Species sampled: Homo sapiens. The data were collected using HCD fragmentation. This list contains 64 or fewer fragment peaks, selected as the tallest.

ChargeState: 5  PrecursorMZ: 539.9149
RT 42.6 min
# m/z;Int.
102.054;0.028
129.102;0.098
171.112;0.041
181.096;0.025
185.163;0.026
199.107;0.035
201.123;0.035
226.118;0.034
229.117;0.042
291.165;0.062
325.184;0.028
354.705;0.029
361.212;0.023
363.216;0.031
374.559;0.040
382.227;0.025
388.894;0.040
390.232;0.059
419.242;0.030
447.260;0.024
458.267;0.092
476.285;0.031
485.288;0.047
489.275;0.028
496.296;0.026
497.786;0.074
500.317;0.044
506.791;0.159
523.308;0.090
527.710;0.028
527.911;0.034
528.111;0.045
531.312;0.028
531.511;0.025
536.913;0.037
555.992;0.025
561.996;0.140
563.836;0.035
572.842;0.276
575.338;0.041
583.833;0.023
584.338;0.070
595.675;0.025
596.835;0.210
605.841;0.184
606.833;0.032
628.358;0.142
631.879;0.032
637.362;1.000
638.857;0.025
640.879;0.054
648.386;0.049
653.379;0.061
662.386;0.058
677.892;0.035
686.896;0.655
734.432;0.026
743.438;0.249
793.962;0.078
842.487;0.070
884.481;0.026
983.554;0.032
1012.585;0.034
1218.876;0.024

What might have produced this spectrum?
1. (carb)-TKKVPQVSTPTLVEVSRNLGKVGSK (confident, 99%)

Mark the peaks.
- 637.362: y12^2
- 686.896: y13^2
- 572.842: y11^2
- 743.438: y14^2
- 596.835: b11-H2O^2
- 605.841: b11^2
- 506.791: b9^2
- 628.358: y12-H2O^2
- 561.996: y16^3
- 129.102: y1-H2O
- 458.267: y13^3
- 523.308: y10^2
- 793.962: y15^2
- 497.786: b9-H2O^2
- 842.487: y16^2
- 291.165: y3
- 653.379: b12-H2O^2
- 390.232: y4
- 662.386: b12^2
- 500.317: b4
- 229.117: int VE
- 171.112: int LG
- 677.892: y13-H2O^2
- 563.836: y11-H2O^2
- 201.123: int VE-CO
- 199.107: int TP
- 226.118: int PQ
- 363.216: b6^2
- 354.705: b6-NH3^2
- 102.054: imm E
- 325.184: int VPQ
- 734.432: y14-H2O^2
- 382.227: y11^3
- 181.096: int TP-H2O
- 595.675: y17^3
- 447.260: b8-H2O^2

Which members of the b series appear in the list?
b4, b6, b9, b11 and b12.

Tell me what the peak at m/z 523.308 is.
The peak at m/z 523.308 is the ion y10^2, which here means the last 10 residues (SRNLGKVGSK), charge 2+.

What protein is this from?
Albumin (ALB, P02768), residues 436 to 460.

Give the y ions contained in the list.
y3, y4, y10, y11, y12, y13, y14, y15, y16 and y17.